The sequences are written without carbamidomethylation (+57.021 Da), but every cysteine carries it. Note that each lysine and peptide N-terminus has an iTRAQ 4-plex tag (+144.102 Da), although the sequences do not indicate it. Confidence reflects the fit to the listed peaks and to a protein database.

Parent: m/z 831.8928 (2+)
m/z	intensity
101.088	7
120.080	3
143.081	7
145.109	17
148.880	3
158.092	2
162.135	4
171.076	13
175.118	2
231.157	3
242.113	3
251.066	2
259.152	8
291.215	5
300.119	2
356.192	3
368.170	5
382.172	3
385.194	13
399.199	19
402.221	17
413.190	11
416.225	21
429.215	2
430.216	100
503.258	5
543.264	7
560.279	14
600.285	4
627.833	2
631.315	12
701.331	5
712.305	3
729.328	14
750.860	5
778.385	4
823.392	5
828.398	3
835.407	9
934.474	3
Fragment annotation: 120.080 -> F immonium, 143.081 -> P[Oxidation]G-CO internal, 145.109 -> cleaved tag, 158.092 -> y(1)-NH3, 171.076 -> P[Oxidation]G internal, 175.118 -> y(1), 231.157 -> a(1), 242.113 -> P[Oxidation]GA internal, 259.152 -> b(1), 300.119 -> P[Oxidation]GE internal, 399.199 -> y(4)-NH3, 402.221 -> a(3), 413.190 -> b(3)-NH3, 416.225 -> y(4), 430.216 -> b(3), 503.258 -> y(5), 543.264 -> b(4), 560.279 -> y(6), 600.285 -> b(5), 631.315 -> y(7), 701.331 -> a(6), 712.305 -> b(6)-NH3, 729.328 -> b(6), 778.385 -> y(8), 823.392 -> prec-NH3^2, 828.398 -> b(7), 835.407 -> y(9), 934.474 -> y(10)
Putative peptide: NGNP[Oxidation]GEVGFAGSP[Oxidation]GAR
Confidence in the match: 75%
Runners-up: none of these - 25%
Neutral mass: 1661.771 Da

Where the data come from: The sample was obtained from Homo sapiens. Conditions of this sample: material: brain vessel tissue; groups in itraq mix: control and three intracranial aneurysm subgroups (pooled). Proteolytic enzyme: trypsin. The spectra come from LTQ Orbitrap, and fragmentation was by HCD.